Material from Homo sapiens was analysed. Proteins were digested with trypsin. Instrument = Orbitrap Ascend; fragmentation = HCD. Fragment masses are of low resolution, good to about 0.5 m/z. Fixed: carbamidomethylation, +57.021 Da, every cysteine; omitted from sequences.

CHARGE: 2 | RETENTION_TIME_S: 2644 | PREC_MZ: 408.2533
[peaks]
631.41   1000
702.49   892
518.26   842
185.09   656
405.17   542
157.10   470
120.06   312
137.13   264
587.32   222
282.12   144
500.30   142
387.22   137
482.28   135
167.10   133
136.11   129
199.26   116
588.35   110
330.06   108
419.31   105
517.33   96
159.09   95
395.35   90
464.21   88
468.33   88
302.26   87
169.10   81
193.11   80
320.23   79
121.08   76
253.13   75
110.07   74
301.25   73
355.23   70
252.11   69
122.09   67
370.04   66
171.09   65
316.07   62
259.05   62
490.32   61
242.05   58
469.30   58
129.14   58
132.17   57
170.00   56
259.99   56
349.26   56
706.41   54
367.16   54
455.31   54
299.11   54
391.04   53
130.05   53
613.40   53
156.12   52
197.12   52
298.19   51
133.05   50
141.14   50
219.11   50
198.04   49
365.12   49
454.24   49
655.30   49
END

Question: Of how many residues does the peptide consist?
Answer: It contains 7 residues.

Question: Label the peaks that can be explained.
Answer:
* 405.17 = y3
* 518.26 = y4
* 631.41 = y5
* 702.49 = y6
* 298.19 = b3
* 468.33 = b5
* 387.22 = y3-H2O
* 500.30 = y4-H2O
* 157.10 = a2
* 167.10 = b2-H2O or y1-H2O
* 185.09 = y1 or b2
* 136.11 = Y immonium

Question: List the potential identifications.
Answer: IAILGYR[+10.0083]
Confidence in the match: 99%

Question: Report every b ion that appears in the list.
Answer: b3 and b5.

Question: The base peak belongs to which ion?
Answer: The ion at m/z 631.41 is y5, corresponding to the last 5 residues (ILGYR), charge 1+.

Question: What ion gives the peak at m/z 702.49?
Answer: Peak at m/z 702.49, assigned y6: the last 6 residues (AILGYR), charge 1+.